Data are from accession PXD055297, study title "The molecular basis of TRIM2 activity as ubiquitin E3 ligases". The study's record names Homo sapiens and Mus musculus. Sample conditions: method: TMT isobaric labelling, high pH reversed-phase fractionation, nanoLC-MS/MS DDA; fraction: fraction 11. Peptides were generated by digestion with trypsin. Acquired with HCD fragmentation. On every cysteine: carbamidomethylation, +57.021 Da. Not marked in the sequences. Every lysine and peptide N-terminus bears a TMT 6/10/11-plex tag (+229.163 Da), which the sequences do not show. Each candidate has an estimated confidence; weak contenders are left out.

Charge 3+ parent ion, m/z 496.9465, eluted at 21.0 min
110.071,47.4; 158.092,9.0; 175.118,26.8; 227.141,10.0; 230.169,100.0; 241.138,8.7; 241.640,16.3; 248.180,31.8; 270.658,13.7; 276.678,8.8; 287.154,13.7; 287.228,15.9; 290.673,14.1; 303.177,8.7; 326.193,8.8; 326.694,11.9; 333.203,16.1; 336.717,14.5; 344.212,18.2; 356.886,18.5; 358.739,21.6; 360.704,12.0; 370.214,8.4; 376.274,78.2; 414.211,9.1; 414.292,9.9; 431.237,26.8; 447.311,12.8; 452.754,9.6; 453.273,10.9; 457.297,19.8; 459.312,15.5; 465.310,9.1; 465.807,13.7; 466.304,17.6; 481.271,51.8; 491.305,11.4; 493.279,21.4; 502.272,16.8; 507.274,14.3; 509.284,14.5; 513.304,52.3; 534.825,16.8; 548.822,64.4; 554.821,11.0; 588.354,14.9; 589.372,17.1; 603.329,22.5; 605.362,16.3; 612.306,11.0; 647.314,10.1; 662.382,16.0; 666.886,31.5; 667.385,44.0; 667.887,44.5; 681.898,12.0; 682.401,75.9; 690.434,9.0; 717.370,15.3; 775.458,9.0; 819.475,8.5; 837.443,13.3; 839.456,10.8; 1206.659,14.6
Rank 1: NHVASVEM[+15.9949]K - fairly confident
Modifications: oxidation on M8 | Theoretical neutral mass: 1487.8172 Da | Error: +0.3 ppm | Bonds covered: 5 of 8 | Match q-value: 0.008 | Protein: Targeting protein for Xklp2 (Tpx2, A2APB8) | Residues: 136-144 | Protein's organism: Mus musculus | Residues whose order the peaks leave open: S5-M8
Matched peaks: y1 (376.274) | b1 (344.212) | b2 (481.271) | b2^2 (241.138) | b3^2 (290.673) | b4^2 (326.193) | y2-CH4SO (459.312) | y3-CH4SO (588.354) | b5-H2O^2 (360.704) | a2 (453.273) | Imm-H (110.071) | whole tag (230.169)